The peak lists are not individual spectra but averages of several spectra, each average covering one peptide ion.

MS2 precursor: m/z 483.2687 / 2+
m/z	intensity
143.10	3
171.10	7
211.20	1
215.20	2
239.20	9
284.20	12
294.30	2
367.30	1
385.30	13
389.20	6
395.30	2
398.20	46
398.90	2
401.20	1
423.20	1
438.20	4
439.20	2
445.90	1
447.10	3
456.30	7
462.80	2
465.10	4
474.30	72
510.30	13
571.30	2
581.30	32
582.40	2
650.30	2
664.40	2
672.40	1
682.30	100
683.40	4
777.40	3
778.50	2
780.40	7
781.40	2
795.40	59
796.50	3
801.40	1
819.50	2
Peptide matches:
  GLITADTFK, 99%
Mods: none
Molecular formula: C44H72N10O14
Share of listed intensity explained: 89%
Source protein: Large ribosomal subunit protein eL27A (rpl2701, O14388)
Protein positions: 94-102
Stretches of unproven order: G1-L2, F8-K9
Peak labels: y3 395.30, y4 510.30, y5 581.30, y6 682.30, y7 795.40, y7++ 398.20, b2 171.10, b3 284.20, b4 385.30, b5 456.30, b6 571.30, b7 672.40, y7-H2O 777.40, y7-H2O++ 389.20, b5-H2O 438.20, a2 143.10, prec-H2O++ 474.30, b5-H2O M+1 439.20, y5 M+1 582.40, y6 M+1 683.40, y7 M+1 796.50

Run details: The biological material was derived from Schizosaccharomyces pombe. Peptides were fragmented with CID. Fragments were measured at unit resolution, so match them within 0.5 m/z.